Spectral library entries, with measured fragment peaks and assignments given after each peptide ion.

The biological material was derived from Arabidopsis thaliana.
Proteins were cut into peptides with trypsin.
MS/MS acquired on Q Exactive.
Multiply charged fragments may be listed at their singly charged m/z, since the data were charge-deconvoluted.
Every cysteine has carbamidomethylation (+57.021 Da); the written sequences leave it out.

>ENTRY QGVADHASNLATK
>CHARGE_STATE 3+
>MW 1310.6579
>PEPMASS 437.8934
M/Z	Rel. Int.	Ion
1306.58	26
873.43	733
862.38	177	b9-H2O+
841.45	224	y8+
762.43	92
704.39	177	y7+
703.41	52
675.40	42
659.39	226
633.35	91	y6+
590.33	49
588.35	231
562.27	46
517.31	266
514.77	28
514.26	56	y10++
491.26	120
488.23	49	b10-H2O++
485.28	42
453.21	199	b5-H2O+
422.69	65
420.16	29
418.24	28
417.70	38
410.18	40	int HASN
404.22	333
386.21	27
375.14	28
349.18	28
338.18	27	b4-H2O+
333.19	52
324.13	273	int ADH
319.20	69	y3+
306.12	142
295.64	154	b6-H2O++
290.14	50
288.12	131
270.11	201
267.11	155
252.11	115
249.10	211
248.16	151	y2+
245.12	27
244.17	37
240.13	159
230.15	49	y2-H2O+
230.11	24
221.10	76
218.15	27
217.08	26
215.14	63
212.14	35
211.11	24
210.02	26
203.14	47
201.12	226
200.14	24
199.07	218
197.13	143
195.11	34
189.09	160
187.14	59
185.13	26
183.11	135
175.12	797
173.13	147
173.09	217
171.11	40
171.08	45
169.06	57	b2-NH3+
159.11	57
159.08	32
158.09	164	a2+
157.13	94
155.12	41
155.08	46
147.11	554	y1+
145.10	189
144.07	143
143.12	137
143.08	39
141.10	43
141.07	52
138.06	54
136.08	349
132.10	66
130.09	393	y1-NH3+
129.10	999	y1-H2O+
129.07	53
127.09	61
126.05	41
120.08	392
116.07	65	y2-NH3++
115.09	117
115.05	55
113.07	52
112.09	93
110.07	841	Imm-H
102.06	281
101.07	227	a1+
$$$$
Estimated probability: 99%

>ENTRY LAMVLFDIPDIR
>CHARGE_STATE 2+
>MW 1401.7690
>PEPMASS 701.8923
M/Z	Rel. Int.	Ion
1314.17	98
988.53	228	y8+
902.44	90
875.46	403	y7+
645.98	78
640.67	75
613.37	233	y5+
425.44	81
397.28	84
313.29	782
302.15	79	int AMV
288.20	552	y2+
251.13	92
224.12	90
224.10	117
210.68	72
210.02	317
205.15	75
203.12	89
201.12	122
191.07	78
185.16	170
185.13	410	b2+
178.05	976
177.13	77
175.12	98	y1+
172.13	88
171.15	572
170.12	95
169.09	276
163.08	80
161.06	227
157.13	168	a2+
155.11	73
154.12	330
153.09	84
153.05	81
147.05	688
139.08	145
137.10	125
136.08	85
135.08	117
133.09	234
129.10	242
128.14	999
123.08	510
120.08	428	Imm-F
118.82	80
115.09	73
111.08	93
109.10	122
109.06	130
$$$$
Estimated probability: 99%